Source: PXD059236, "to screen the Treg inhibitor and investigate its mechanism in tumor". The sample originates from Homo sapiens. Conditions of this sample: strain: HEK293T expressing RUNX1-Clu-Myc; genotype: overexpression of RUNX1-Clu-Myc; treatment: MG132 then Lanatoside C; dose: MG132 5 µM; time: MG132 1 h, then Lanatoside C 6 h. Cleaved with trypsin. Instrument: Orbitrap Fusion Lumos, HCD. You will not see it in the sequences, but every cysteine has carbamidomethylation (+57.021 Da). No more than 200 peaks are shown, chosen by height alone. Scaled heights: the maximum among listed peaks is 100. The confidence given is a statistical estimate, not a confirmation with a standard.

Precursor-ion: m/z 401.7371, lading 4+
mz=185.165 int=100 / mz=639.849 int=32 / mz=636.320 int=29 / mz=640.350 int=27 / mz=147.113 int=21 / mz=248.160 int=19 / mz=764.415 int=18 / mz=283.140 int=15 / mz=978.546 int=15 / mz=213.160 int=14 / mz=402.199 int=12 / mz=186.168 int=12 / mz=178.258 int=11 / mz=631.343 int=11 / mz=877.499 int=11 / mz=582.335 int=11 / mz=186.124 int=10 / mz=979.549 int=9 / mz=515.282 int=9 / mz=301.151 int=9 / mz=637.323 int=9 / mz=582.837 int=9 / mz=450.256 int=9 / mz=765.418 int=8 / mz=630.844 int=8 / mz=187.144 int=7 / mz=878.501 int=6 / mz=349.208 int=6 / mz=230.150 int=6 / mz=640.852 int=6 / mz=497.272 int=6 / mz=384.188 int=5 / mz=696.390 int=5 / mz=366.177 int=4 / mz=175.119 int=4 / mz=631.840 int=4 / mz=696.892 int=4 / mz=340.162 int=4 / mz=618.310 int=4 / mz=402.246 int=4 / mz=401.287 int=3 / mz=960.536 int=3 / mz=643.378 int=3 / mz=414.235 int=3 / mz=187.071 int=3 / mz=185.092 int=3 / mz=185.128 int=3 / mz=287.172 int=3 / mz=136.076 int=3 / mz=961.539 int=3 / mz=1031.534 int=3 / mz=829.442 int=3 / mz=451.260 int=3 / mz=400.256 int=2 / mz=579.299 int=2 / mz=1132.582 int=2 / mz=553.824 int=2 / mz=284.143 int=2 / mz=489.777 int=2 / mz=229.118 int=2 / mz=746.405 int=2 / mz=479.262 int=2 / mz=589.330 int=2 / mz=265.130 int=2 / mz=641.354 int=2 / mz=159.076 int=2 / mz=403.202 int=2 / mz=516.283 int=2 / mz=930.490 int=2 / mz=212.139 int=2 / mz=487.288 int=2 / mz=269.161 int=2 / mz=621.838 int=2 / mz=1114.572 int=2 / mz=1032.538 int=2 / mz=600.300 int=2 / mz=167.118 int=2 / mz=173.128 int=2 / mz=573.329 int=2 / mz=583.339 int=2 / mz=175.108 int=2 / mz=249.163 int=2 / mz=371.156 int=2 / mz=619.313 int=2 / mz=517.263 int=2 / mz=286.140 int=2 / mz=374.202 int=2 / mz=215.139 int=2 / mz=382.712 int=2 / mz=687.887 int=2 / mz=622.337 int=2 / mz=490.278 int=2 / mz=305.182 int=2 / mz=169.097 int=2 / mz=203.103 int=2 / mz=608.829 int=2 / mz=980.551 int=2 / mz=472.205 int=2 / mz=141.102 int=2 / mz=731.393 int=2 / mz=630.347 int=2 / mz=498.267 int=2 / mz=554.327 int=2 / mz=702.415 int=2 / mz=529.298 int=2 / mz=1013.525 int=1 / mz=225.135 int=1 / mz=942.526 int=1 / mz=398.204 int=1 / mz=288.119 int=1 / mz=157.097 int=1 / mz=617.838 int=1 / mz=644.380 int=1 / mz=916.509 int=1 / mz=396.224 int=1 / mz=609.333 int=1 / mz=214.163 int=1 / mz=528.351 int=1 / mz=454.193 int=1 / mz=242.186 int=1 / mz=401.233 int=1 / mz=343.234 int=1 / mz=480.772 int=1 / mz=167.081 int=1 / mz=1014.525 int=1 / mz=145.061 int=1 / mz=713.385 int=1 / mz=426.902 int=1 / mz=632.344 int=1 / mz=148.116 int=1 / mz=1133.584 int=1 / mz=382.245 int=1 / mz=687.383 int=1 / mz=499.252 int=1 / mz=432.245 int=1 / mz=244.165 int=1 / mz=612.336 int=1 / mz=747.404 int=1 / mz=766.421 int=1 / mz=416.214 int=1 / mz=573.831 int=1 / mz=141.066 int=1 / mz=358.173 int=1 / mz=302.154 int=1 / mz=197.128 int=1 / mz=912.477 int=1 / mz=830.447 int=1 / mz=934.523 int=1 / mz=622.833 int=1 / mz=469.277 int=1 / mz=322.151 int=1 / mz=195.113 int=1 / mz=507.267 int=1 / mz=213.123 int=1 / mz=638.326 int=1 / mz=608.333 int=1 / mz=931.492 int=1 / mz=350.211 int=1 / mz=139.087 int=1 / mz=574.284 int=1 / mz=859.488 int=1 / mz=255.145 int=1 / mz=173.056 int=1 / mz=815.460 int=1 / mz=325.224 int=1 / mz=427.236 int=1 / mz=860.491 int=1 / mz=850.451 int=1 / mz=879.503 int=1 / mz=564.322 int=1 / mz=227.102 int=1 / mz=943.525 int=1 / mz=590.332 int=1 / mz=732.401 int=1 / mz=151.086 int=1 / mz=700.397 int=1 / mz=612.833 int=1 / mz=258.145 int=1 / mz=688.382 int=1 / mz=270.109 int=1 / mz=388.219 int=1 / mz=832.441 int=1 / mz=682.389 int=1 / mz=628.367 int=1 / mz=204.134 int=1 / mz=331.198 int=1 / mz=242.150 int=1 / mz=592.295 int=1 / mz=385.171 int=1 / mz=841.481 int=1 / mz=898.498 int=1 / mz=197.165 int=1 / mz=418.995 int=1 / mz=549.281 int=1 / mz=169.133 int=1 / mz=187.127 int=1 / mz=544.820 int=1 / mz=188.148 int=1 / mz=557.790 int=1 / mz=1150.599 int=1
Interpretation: LVIN(deam)GKTLKGETTTK, 99%
Modifications: deamidation on N4
From protein: Immunoglobulin G-binding protein G (spg, P06654)
Residues the ladder does not order: L1-V2
Annotation:
m/z 145.061: int. N(deam)G-CO
m/z 147.113: y1
m/z 148.116: y1 isotope
m/z 159.076: int. GE-CO
m/z 173.056: int. N(deam)G
m/z 175.108: y3++
m/z 185.092: int. TT-H2O
m/z 185.165: a2
m/z 186.124: int. GK
m/z 186.168: a2 isotope
m/z 187.071: int. GE
m/z 187.127: int. GK isotope
m/z 187.144: int. TL-CO
m/z 188.148: int. TL-CO isotope
m/z 197.128: int. TL-H2O
m/z 203.103: int. TT
m/z 213.160: b2
m/z 214.163: b2 isotope
m/z 215.139: int. TL
m/z 229.118: int. IN(deam)
m/z 230.150: y2-H2O
m/z 242.186: int. LK
m/z 248.160: y2
m/z 249.163: y2 isotope
m/z 269.161: int. GKT-H2O
m/z 270.109: int. GET-H2O
m/z 286.140: int. IN(deam)G
m/z 287.172: int. GKT
m/z 288.119: int. GET
m/z 301.151: int. N(deam)GK
m/z 302.154: int. N(deam)GK isotope
m/z 305.182: b6-NH3++
m/z 325.224: int. KTL-H2O
m/z 331.198: y3-H2O
m/z 343.234: int. KTL
m/z 349.208: y3
m/z 350.211: y3 isotope
m/z 374.202: y7-NH3++
m/z 382.712: y7++
m/z 400.256: int. GKTL
m/z 402.199: int. N(deam)GKT
m/z 403.202: int. N(deam)GKT isotope
m/z 414.235: int. IN(deam)GK
m/z 416.214: int. KGET
m/z 426.902: y12+++
m/z 427.236: y12+++ isotope
m/z 432.245: y4-H2O
m/z 450.256: y4
m/z 451.260: y4 isotope
m/z 480.772: y9-H2O++
m/z 489.777: y9++
m/z 490.278: y9++ isotope
m/z 544.820: y10-H2O++
m/z 553.824: y10++
m/z 554.327: y10++ isotope
m/z 573.329: y11-H2O++
m/z 573.831: y11-H2O++ isotope
m/z 579.299: y5
m/z 582.335: y11++
m/z 582.837: y11++ isotope
m/z 583.339: y11++ 2nd isotope
m/z 618.310: y6-H2O
m/z 619.313: y6-H2O isotope
m/z 628.367: b12++
m/z 630.844: y12-H2O++
m/z 631.343: y12-H2O++ isotope
m/z 631.840: y12-H2O++ 2nd isotope
m/z 632.344: y12-H2O++ 3rd isotope
m/z 636.320: y6
m/z 637.323: y6 isotope
m/z 638.326: y6 2nd isotope
m/z 639.849: y12++
m/z 640.350: y12++ isotope
m/z 640.852: y12++ 2nd isotope
m/z 641.354: y12++ 3rd isotope
m/z 687.383: y13-H2O++
m/z 687.887: y13-H2O++ isotope
m/z 688.382: y13-H2O++ 2nd isotope
m/z 696.390: y13++
m/z 696.892: y13++ isotope
m/z 746.405: y7-H2O
m/z 747.404: y7-H2O isotope
m/z 764.415: y7
m/z 765.418: y7 isotope
m/z 766.421: y7 2nd isotope
m/z 859.488: y8-H2O
m/z 860.491: y8-H2O isotope
m/z 877.499: y8
m/z 878.501: y8 isotope
m/z 879.503: y8 2nd isotope
m/z 960.536: y9-H2O
m/z 961.539: y9-H2O isotope
m/z 978.546: y9
m/z 979.549: y9 isotope
m/z 980.551: y9 2nd isotope